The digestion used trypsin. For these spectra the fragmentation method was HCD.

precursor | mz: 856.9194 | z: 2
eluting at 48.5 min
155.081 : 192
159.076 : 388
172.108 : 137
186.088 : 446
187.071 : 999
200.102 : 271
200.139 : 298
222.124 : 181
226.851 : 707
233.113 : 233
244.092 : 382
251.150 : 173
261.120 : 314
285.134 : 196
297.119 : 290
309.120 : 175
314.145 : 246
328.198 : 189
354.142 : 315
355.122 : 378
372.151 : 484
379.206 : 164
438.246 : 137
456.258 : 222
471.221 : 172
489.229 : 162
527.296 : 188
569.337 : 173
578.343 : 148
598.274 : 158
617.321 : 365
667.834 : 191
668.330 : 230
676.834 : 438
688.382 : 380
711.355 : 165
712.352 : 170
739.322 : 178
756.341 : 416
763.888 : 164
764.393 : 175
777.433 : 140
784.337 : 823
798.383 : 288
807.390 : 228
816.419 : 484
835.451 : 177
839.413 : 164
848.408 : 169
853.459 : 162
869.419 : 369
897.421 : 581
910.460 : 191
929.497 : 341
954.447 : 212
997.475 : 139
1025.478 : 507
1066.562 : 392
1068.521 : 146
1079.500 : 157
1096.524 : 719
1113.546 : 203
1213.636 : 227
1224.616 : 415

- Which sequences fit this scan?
  - GEGQQFHLGAAKQAGDV (almost certain, 99%)

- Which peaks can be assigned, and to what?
  233.113 y2 | 489.229 y5 | 617.321 y6 | 816.419 y9 | 929.497 y10 | 1066.562 y11 | 1213.636 y12 | 763.888 y15++ | 187.071 b2 | 244.092 b3 | 372.151 b4 | 784.337 b7 | 897.421 b8 | 954.447 b9 | 1025.478 b10 | 1096.524 b11 | 1224.616 b12 | 676.834 b13++ | 712.352 b14++ | 798.383 b16++ | 471.221 y5-H2O | 354.142 b4-H2O | 355.122 b4-NH3 | 667.834 b13-H2O++ | 668.330 b13-NH3++ | 159.076 a2 | 756.341 a7 | 869.419 a8 | 1068.521 a11 | 848.408 prec-NH3++ | 172.108 internal QA-CO | 186.088 internal GQ | 200.102 internal QA | 200.139 internal AK | 251.150 internal HL | 285.134 internal FH | 314.145 internal GQQ | 328.198 internal AKQ | 379.206 internal HLGA | 764.393 y15++ isotope

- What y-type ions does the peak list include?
  y2, y5, y6, y9, y10, y11, y12 and y15.

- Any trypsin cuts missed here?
  n = 1; after K12.